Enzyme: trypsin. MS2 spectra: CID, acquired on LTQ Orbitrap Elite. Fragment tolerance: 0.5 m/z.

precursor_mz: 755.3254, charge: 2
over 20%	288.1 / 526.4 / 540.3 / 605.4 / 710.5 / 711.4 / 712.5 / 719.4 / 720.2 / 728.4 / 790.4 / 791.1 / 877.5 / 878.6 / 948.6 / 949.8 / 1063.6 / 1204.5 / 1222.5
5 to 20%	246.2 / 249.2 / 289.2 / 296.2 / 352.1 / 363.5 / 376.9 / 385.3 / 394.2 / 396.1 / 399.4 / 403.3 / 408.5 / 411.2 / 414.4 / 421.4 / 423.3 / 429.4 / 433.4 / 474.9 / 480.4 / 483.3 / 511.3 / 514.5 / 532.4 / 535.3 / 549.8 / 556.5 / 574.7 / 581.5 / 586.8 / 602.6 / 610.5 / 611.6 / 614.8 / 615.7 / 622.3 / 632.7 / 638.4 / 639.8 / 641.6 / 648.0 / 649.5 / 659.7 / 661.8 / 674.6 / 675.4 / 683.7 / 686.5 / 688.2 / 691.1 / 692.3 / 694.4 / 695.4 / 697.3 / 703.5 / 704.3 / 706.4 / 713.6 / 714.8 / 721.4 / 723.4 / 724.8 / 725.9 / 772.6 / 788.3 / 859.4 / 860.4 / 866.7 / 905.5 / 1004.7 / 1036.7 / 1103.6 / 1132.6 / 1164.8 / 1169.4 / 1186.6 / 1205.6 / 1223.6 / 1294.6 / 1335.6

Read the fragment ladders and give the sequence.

The precursor at m/z 755.3254 with charge 2+ has a neutral mass of 1508.636 Da.

The y ladder begins at 19.018 (water plus a proton) and is read from the C-terminus:
y2 288.1: +269.1 = maybe L/I + R; order not shown
y3 403.3: +115.2 = D
y4 540.3: +137.0 = H
y5 703.5: +163.2 = Y
y6 790.4: +86.9 = S
y7 877.5: +87.1 = S
y8 948.6: +71.1 = A
y9 1063.6: +115.0 = D
From the last y ion to the whole peptide (MH+): 446.0 = an open gap

Reading the b ions from the N-terminus, with a proton (1.007) as the start:
b 1222.5: +1221.5 = an open gap
b 1335.6: +113.1 = L/I
From the last b ion to the whole peptide (MH+, less water): 156.0 = R

Putting the steps together: (446.0 Da)DASSYHDLR. This is not a full sequence. Any L could be I.

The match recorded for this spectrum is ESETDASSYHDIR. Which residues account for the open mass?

446.0 Da is ESET, whose residues add up to 446.165.
Peptide mass: 1508.638 Da (calculated).

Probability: 0.99
Marked peaks: 288.1 -> y2 | 403.3 -> y3 | 540.3 -> y4 | 703.5 -> y5 | 790.4 -> y6 | 877.5 -> y7 | 948.6 -> y8 | 474.9 -> y8^2 | 1063.6 -> y9 | 532.4 -> y9^2 | 1222.5 -> b11 | 1335.6 -> b12 | 385.3 -> y3-H2O | 686.5 -> y5-NH3 | 429.4 -> b4-H2O | 1204.5 -> b11-H2O | 878.6 -> y7 iso1 | 949.8 -> y8 iso1 | 1205.6 -> b11-H2O iso1 | 1223.6 -> b11 iso1